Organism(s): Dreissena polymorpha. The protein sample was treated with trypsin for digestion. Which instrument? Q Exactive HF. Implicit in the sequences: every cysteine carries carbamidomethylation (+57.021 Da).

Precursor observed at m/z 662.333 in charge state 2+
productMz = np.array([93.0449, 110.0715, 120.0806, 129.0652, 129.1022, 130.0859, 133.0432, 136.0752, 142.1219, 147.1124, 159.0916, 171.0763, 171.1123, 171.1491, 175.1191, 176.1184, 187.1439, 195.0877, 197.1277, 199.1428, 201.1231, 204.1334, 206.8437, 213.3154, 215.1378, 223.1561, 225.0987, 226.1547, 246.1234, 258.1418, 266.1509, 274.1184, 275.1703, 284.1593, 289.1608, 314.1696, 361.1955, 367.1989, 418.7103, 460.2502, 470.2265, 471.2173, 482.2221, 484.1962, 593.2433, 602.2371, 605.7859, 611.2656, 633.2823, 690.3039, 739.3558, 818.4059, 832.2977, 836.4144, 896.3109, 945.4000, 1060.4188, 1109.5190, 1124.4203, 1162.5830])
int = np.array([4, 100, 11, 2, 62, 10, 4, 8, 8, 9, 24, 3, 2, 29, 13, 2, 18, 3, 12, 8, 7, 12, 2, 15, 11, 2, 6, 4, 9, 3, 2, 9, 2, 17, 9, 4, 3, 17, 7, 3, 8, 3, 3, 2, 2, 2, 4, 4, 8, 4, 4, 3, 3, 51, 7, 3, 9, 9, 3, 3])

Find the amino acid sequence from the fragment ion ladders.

With a charge of 2+, the precursor at m/z 662.333 amounts to 1322.651 Da as a neutral molecule.

The y series is read from the C-terminus and starts from water plus a proton (19.018):
y1 147.1124: +128.0946 = K
y2 204.1334: +57.0210 = G
y3 367.1989: +163.0655 = Y
y4 482.2221: +115.0232 = D
y5 611.2656: +129.0435 = E
y6 739.3558: +128.0902 = K
y7 836.4144: +97.0586 = P
y9 1109.5190: +273.1046 = tentatively C(+57.02) + L/I, or S + W, order unknown
Beyond the last y ion, up to the whole peptide (MH+): 214.14 = tentatively L/I + T, order unknown

These singly charged ions give only part of the sequence: [214.14][273.1046]PKEDYGK.

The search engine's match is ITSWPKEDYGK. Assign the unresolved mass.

214.14: IT, 214.132 by calculation
273.1046: SW, 273.111 by calculation
Total: 1322.651 Da calculated, 1322.651 Da from the precursor.

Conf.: almost certain
Fragment assignments: 129.1022 (y1-18), 130.0859 (y1-17), 136.0752 (imm. Y), 147.1124 (y1), 159.0916 (imm. W), 187.1439 (a2), 197.1277 (b2-18), 204.1334 (y2), 215.1378 (b2), 284.1593 (b3-18), 367.1989 (y3), 418.7103 (y7^2), 470.2265 (b8-18^2), 482.2221 (y4), 605.7859 (y10^2), 611.2656 (y5), 633.2823 (internal-PKEDY), 690.3039 (internal-PKEDYG), 739.3558 (y6), 818.4059 (y7-18), 836.4144 (y7), 1109.5190 (y9)